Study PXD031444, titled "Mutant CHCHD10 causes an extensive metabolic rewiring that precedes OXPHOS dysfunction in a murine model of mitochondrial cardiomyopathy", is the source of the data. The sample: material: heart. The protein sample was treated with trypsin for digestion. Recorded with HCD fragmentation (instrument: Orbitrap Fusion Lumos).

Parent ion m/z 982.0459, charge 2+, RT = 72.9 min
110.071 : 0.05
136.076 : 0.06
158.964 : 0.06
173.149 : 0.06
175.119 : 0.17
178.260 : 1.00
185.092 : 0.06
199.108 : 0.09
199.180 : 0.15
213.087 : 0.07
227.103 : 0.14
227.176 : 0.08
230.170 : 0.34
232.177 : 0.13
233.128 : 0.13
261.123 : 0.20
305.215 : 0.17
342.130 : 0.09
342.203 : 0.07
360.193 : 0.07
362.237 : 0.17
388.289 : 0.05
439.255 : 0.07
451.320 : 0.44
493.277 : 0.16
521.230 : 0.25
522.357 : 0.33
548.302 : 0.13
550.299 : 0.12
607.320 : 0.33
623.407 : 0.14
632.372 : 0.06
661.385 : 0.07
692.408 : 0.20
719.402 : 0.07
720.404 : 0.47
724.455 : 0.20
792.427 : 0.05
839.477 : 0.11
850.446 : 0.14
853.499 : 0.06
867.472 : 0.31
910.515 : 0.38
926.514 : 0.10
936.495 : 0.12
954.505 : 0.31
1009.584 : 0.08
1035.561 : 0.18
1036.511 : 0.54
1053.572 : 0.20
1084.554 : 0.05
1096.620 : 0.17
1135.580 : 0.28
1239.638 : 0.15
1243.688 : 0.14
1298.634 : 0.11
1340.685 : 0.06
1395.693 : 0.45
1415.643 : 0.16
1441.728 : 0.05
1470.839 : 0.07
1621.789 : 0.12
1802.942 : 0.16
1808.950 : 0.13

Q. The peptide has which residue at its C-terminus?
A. Lysine (K)

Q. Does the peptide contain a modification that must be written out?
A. Yes. Modification(s): a TMTpro tag on the N-terminus and a TMTpro tag on K14.

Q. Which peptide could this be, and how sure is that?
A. (tmtpro)-GMGGLFSVGETTAK(tmtpro), firm

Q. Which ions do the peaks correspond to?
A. {"whole tag": 305.215, "b1": 362.237, "y1": 451.320, "b2": 493.277, "y2": 522.357, "b3": 550.299, "b4": 607.320, "y3": 623.407, "a5": 692.408, "b5": 720.404, "y4": 724.455, "y13-H2O^2": 792.427, "a6": 839.477, "y5": 853.499, "b6": 867.472, "y6": 910.515, "a7": 926.514, "b7-H2O": 936.495, "b7": 954.505, "y7": 1009.584, "b8-H2O": 1035.561, "b8": 1053.572, "y8": 1096.620, "b10": 1239.638, "y9": 1243.688, "b11": 1340.685, "b12": 1441.728}

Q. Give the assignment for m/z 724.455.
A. The peak at m/z 724.455 comes from y4, that is, the last 4 residues (TTAK), charge 1+.

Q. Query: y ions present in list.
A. y1, y2, y3, y4, y5, y6, y7, y8 and y9.

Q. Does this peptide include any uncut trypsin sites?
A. There are none.

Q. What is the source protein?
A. Mitochondrial inner membrane m-AAA protease component AFG3L2 (Afg3l2, Q8JZQ2), residues 283 to 296.